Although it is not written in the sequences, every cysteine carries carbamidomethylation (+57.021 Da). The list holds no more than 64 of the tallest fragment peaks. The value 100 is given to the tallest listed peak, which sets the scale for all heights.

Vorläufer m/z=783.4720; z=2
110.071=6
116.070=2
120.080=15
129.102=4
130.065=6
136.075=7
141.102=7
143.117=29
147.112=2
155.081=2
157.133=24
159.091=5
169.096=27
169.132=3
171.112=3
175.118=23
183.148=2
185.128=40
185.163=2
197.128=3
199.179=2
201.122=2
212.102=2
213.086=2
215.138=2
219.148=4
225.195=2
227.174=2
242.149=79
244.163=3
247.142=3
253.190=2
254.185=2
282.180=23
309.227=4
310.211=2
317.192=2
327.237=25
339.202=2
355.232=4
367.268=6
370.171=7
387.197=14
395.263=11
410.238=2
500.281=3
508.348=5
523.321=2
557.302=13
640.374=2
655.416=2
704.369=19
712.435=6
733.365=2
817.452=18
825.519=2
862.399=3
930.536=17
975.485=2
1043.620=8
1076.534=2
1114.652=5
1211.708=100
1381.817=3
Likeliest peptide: ALGIPAIILFGIPDR
P(correct): 0.99
Mods: none
Chemical formula: C75H124N18O18
Theoretical neutral mass: 1564.9341 Da
Precursor error: -3.0 ppm
Bond coverage: 12 of 14
Protein match: Delta-aminolevulinic acid dehydratase (hemB, A0A0K2GB49)
Protein positions: 70-84
Taxon: Nitrospira moscoviensis
Measured neutral mass: 1564.929 Da
Labelled peaks:
- 1211.708: y11
- 242.149: b3
- 185.128: b2
- 143.117: internal LG-CO
- 169.096: internal PA
- 327.237: a4
- 157.133: a2
- 282.180: internal IPA
- 175.118: y1
- 704.369: y6
- 817.452: y7
- 930.536: y8
- 120.080: F immonium
- 387.197: y3
- 557.302: y5
- 395.263: internal IPAI
- 1043.620: y9
- 141.102: internal PA-CO
- 370.171: y3-NH3
- 1114.652: y10
- 508.348: internal PAIIL
- 355.232: b4
- 1381.817: y13
- 171.112: internal LG
- 500.281: y4
- 339.202: internal GIPA
- 199.179: internal II-CO
- 227.174: internal II
- 213.086: internal PD
- 655.416: internal PAIILF
- 523.321: b6

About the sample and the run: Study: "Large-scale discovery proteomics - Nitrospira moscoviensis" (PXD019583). Sample from Nitrospira moscoviensis. Sample details: run type: fraction series; strain: M-1; genome: NZ_CP011801.1; material: cells; medium: NOB mineral salts medium with nitrite; setting: membrane bioreactor, steady state; extract: soluble protein fraction, high pH reversed-phase fractionated; fraction: high pH fraction 8. Proteins were cut into peptides with trypsin. Acquisition was done on Q Exactive.